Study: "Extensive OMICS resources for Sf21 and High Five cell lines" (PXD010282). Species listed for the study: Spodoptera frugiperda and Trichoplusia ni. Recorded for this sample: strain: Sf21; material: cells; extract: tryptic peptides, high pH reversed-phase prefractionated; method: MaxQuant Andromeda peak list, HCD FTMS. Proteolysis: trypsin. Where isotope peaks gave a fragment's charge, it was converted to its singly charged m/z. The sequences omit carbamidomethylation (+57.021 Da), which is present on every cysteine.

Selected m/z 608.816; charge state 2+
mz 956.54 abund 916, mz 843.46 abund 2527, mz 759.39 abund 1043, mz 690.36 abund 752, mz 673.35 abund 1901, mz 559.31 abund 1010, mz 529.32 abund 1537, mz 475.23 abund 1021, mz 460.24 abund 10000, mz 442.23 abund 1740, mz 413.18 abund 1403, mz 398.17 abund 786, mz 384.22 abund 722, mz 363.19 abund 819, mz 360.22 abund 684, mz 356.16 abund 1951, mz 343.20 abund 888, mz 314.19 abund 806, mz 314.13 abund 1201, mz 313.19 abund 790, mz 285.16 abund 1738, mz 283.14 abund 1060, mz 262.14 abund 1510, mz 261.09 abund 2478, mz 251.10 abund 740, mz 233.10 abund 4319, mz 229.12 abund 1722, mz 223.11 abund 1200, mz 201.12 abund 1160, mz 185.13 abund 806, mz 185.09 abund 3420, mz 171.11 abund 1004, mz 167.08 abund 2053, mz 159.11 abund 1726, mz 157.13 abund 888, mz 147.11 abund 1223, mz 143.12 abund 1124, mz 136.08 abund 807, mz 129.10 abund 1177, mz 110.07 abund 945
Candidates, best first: {"EMLGINVPTDK": "confident"}
Elemental formula: C52H89N13O18S
Intensity explained: 61%
Cleavages seen: 8 of 10
Measured neutral mass: 1215.617 Da
Labelled peaks:
  147.11 y1
  262.14 y2
  363.19 y3
  460.24 y4
  559.31 y5
  673.35 y6
  843.46 y8
  956.54 y9
  261.09 b2
  129.10 y1-18
  442.23 y4-18
  356.16 b3-18
  413.18 b4-18
  233.10 a2
  143.12 internal LG-28
  171.11 internal LG
  285.16 internal GIN
  314.13 internal PTD
  384.22 internal GINV